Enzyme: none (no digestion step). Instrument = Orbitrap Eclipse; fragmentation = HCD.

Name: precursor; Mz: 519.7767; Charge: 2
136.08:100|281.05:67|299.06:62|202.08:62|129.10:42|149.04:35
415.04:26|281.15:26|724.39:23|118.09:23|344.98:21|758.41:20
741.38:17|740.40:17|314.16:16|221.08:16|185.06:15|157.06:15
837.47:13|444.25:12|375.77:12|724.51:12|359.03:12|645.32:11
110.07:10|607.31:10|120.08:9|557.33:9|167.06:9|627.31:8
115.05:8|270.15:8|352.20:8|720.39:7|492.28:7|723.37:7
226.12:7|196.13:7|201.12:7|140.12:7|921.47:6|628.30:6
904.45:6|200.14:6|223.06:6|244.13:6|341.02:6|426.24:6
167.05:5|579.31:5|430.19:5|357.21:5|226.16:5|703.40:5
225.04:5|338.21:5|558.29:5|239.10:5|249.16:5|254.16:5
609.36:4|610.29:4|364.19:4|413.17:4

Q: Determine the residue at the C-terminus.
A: Valine, symbol V.

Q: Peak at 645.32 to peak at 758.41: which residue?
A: The separation is 113.09, consistent with leucine or isoleucine (L/I) at residue mass 113.08.

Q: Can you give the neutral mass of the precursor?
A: Using (m/z − 1.00728) × 2, the mass is 1037.539 Da.

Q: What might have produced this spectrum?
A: SNIDKSLYV
ID confidence: 99%

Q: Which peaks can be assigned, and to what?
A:
  118.09 y1
  281.15 y2
  609.36 y5
  724.39 y6
  837.47 y7
  202.08 b2
  430.19 b4
  558.29 b5
  645.32 b6
  758.41 b7
  921.47 b8
  185.06 b2-NH3
  413.17 b4-NH3
  627.31 b6-H2O
  628.30 b6-NH3
  314.16 b6-H2O²⁺
  740.40 b7-H2O
  741.38 b7-NH3
  904.45 b8-NH3
  201.12 internal-SL
  244.13 internal-DK
  357.21 internal-IDK
  364.19 internal-SLY
  444.25 internal-IDKS
  492.28 internal-KSLY
  136.08 imm Y

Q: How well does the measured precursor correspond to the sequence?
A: A theoretical m/z of 519.7769 puts the error at -0.5 ppm.

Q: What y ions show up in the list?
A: y1, y2, y5, y6 and y7.

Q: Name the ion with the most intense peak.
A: m/z 136.08 represents imm Y, namely the immonium ion of tyrosine.

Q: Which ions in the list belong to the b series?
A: b2, b4, b5, b6, b7 and b8.